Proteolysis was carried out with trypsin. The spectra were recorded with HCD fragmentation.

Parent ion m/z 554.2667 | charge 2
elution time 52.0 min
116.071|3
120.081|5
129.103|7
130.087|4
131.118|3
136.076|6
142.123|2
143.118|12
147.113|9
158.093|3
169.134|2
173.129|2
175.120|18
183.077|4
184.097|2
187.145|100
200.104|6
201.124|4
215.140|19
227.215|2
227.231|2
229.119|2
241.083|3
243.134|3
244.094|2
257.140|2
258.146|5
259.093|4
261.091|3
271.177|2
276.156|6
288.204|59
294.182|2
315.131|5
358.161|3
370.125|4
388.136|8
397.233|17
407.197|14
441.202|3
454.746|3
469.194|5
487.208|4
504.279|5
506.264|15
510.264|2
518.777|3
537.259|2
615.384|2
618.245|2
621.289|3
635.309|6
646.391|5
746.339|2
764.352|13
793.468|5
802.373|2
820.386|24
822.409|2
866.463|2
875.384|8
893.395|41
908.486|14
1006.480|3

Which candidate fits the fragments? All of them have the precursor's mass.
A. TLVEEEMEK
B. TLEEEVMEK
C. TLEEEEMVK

Answer: B

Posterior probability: 99%
Labelled peaks: a2 = 187.145; y7 = 893.395; b2 = 215.140; y4 = 506.264; y3 = 407.197; y6 = 764.352; y1 = 147.113; y7-18 = 875.384; internal EEE = 388.136; y1-18 = 129.103; y2 = 276.156; y5 = 635.309; y2-18 = 258.146; internal EEEV = 487.208; internal EEE-18 = 370.125; internal EE = 259.093; internal EV-28 = 201.124; y1-17 = 130.087; internal EEV = 358.161; internal ME = 261.091; y8 = 1006.480; internal LE = 243.134; internal EE-18 = 241.083; y6-18 = 746.339; internal EV = 229.119